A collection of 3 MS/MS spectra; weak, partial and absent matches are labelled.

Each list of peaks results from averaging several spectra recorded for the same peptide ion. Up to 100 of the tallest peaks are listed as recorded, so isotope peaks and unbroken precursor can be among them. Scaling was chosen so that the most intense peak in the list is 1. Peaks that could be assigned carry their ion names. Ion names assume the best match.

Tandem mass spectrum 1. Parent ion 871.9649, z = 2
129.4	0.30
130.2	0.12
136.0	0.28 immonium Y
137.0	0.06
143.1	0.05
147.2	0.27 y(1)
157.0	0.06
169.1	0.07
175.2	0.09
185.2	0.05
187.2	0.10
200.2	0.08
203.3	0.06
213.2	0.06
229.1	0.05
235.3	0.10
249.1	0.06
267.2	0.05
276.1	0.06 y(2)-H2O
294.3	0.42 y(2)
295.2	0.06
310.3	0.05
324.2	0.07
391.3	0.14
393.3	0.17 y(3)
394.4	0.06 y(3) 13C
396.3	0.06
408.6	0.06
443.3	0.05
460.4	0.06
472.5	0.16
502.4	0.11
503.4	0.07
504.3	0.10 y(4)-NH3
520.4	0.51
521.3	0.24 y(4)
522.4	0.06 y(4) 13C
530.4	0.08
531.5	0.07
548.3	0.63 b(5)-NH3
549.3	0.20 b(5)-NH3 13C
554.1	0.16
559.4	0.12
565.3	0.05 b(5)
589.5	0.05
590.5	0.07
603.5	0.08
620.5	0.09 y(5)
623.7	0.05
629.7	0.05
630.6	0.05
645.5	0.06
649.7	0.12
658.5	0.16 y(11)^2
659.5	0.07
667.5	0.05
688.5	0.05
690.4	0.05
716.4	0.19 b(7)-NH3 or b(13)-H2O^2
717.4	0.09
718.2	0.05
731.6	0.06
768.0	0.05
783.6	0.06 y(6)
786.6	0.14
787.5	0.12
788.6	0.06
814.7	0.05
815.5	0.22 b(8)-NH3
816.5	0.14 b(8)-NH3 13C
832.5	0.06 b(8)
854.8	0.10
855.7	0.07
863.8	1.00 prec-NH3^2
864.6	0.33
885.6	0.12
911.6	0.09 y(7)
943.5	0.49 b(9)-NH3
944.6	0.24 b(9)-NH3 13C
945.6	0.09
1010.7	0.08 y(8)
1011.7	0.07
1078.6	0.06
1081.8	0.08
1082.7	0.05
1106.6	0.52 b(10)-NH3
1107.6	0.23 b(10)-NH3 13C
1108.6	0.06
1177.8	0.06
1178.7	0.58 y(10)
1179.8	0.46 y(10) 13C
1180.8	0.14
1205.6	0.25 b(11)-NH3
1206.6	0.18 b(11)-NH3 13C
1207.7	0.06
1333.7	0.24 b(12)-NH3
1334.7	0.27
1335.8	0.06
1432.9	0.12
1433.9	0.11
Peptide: QLGEHPAVQYVQVFK [99%]

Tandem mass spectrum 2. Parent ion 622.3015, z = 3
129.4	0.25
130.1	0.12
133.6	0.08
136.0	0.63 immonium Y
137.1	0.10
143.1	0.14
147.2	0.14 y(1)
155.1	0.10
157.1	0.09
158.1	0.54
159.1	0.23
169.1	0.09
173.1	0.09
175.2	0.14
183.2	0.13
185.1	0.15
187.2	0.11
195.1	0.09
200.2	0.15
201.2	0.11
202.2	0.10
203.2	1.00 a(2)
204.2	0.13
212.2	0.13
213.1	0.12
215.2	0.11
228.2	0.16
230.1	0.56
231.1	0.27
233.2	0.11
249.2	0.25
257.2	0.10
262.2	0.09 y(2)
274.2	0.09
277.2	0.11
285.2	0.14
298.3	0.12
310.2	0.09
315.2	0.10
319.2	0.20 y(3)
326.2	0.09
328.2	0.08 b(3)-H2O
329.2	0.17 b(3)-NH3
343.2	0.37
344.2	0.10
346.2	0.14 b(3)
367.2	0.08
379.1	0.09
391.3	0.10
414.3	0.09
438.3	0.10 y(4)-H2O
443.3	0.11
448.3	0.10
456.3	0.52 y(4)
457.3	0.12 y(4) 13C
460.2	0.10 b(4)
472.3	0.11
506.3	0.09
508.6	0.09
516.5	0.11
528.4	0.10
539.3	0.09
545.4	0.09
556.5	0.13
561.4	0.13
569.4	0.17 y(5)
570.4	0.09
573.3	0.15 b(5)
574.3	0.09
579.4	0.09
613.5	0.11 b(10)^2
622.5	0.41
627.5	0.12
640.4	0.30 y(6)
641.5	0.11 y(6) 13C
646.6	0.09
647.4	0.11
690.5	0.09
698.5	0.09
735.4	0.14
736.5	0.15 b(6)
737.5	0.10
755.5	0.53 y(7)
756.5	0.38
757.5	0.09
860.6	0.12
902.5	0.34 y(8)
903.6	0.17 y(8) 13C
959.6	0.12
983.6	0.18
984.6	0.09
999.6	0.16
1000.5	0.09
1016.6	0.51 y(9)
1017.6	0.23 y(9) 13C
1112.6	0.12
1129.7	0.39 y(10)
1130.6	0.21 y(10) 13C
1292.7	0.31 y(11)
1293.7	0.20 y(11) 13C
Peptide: MVN(deam)NIYLNFDALHGDK [90%]; or MVNN(deam)IYLNFDALHGDK [10%]

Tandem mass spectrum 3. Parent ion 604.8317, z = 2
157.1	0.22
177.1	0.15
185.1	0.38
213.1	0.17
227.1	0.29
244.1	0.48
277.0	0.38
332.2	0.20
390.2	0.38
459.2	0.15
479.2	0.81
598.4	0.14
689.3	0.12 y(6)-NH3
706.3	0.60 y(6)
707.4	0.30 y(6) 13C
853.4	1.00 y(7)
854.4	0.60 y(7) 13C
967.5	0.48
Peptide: LEIFEVPSFK [60%]

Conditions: The analysed material came from Zea mays. The data were collected using HCD fragmentation. The fragment scans are low resolution (about ±0.5 m/z).